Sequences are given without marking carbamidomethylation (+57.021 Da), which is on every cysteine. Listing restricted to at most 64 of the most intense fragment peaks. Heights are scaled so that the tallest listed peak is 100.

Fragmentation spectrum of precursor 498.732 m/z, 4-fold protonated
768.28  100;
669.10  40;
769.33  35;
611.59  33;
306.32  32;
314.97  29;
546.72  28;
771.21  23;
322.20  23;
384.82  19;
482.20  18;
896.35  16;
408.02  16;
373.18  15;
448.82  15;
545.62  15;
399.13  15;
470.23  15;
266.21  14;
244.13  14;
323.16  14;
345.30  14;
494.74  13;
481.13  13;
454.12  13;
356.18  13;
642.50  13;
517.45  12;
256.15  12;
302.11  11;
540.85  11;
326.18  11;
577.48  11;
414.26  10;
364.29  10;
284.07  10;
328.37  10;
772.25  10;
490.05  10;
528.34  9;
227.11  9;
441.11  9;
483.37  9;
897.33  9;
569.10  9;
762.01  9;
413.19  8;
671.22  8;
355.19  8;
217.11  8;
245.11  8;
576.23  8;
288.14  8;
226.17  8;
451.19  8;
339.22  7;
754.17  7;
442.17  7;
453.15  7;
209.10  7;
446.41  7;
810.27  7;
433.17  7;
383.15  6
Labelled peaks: 322.20 -> y2 +FR; 451.19 -> y3 +E; 671.22 -> y5 +GY; 768.28 -> y6 +P; 384.82 -> y6²⁺; 896.35 -> y7 +K; 517.45 -> y8²⁺ +H; 611.59 -> y10²⁺ +MG; 669.10 -> y11²⁺ +D; 446.41 -> y11³⁺; 762.01 -> y12²⁺ +W; 810.27 -> y13²⁺ +P; 244.13 -> b2 +KD; 373.18 -> b3 +E; 470.23 -> b4 +P; 433.17 -> y3-H2O; 227.11 -> b2-NH3; 355.19 -> b3-H2O; 356.18 -> b3-NH3; 453.15 -> b4-NH3; 771.21 -> b13²⁺ or b6; 769.33 -> y6 iso1; 897.33 -> y7 iso1
Putative IDs:
#1 KDEPWDMGHKPGYEFR (prob. 99%)
Modified residues: none | Source protein: Toxin YqcG (yqcG, P45942) | Position in protein: 467-482 | Order not shown by the fragments: K1-D2, M7-G8, G12-Y13, F15-R16

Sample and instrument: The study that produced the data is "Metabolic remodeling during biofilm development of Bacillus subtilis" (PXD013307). Biological source: Bacillus subtilis subsp. subtilis NCIB 3610 = ATCC 6051 = DSM 10. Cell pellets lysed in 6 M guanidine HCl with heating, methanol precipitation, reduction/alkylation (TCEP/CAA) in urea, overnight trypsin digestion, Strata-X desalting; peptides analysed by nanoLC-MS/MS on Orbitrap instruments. Proteins were proteolysed with trypsin. Fragmentation was carried out by HCD. Fragment m/z values are accurate only to about 0.5.